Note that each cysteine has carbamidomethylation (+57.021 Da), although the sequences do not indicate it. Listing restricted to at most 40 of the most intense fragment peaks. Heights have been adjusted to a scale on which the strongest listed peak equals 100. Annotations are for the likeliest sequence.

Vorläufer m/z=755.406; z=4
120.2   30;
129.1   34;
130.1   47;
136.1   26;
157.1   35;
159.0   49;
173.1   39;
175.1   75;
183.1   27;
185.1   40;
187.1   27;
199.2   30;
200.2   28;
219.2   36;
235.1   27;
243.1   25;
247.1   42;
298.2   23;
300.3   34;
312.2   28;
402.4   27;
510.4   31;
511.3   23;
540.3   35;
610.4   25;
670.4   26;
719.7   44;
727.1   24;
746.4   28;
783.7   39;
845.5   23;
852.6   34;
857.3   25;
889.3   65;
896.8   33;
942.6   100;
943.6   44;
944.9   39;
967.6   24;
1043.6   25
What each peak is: y8+ (942.6), y1+ (175.1), b2+ (159.0), y8+ M+1 (943.6), b16++ or y13++ (783.7), y1-H2O+ (157.1), y9++ (540.3), y15++ (896.8), y4+ (510.4), y6+ (746.4), y2+ (312.2), b11+ (1043.6), y12++ or b15++ (727.1), y7+ (845.5)
Call: GTGGEIQLTDAIALLIEEDHPVHVVVHR, 99%
PTMs: none | Molecular formula: C133H216N38O42 | Backbone bonds with an ion: 10 of 27 | Source protein: UTP--glucose-1-phosphate uridylyltransferase (galU, I7G7R7) | Residues: 237-264 | Organism: Mycolicibacterium smegmatis | Measured neutral mass: 3017.595 Da | Stretches of unproven order: G1-T2, G3-A11, I12-A13, L14-D19, H23-V24

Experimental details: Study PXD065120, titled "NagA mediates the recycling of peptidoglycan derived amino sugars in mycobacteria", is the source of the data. Biological source: Mycolicibacterium smegmatis. Experimental condition: material: whole cells; medium: Middlebrook 7H9; time: mid-exponential phase (OD600 0.8); genotype: wild type. Proteins were cut into peptides with trypsin. Source instrument: Orbitrap Fusion. The fragment scans are low resolution (about ±0.5 m/z).